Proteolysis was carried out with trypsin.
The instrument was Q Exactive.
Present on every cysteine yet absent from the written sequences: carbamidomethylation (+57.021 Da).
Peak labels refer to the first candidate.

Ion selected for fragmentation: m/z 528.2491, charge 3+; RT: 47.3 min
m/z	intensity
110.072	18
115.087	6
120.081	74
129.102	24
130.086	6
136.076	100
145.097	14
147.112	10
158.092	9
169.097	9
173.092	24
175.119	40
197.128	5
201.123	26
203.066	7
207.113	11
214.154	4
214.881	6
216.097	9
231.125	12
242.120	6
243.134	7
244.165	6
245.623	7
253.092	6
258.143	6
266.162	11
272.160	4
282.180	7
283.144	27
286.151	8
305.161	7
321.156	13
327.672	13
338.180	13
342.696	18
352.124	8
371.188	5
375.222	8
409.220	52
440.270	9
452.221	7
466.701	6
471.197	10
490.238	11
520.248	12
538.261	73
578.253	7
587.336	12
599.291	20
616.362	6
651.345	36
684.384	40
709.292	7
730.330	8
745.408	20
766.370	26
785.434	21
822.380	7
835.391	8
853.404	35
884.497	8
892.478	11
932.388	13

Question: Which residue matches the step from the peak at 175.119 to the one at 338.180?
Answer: Observed 163.061, residue mass 163.063, matched to tyrosine (Y).

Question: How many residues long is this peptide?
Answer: 13 residues long.

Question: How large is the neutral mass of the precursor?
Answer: Using (m/z − 1.00728) × 3, the mass is 1581.725 Da.

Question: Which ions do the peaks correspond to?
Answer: 110.072 [H immonium], 120.081 [F immonium], 136.076 [Y immonium], 158.092 [y1-NH3], 175.119 [y1], 203.066 [internal SD], 243.134 [internal LE], 253.092 [internal HD], 266.162 [b2], 321.156 [y2-NH3], 338.180 [y2], 409.220 [y3], 452.221 [b4], 466.701 [b8^2], 471.197 [internal HDAF], 520.248 [y4-H2O], 538.261 [y4], 599.291 [b5], 651.345 [y5], 730.330 [b6], 766.370 [y6], 835.391 [y7-H2O], 853.404 [y7], 932.388 [b8]

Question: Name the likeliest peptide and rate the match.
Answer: KHDAFMSDLEAYR (prob. 99%)
Further peaks fit a co-eluting peptide: YFEQIVEK, charge 2, m/z 528.27; its peaks: 147.112 [y1], 375.222 [y3], 616.362 [y5], 745.408 [y6], 892.478 [y7]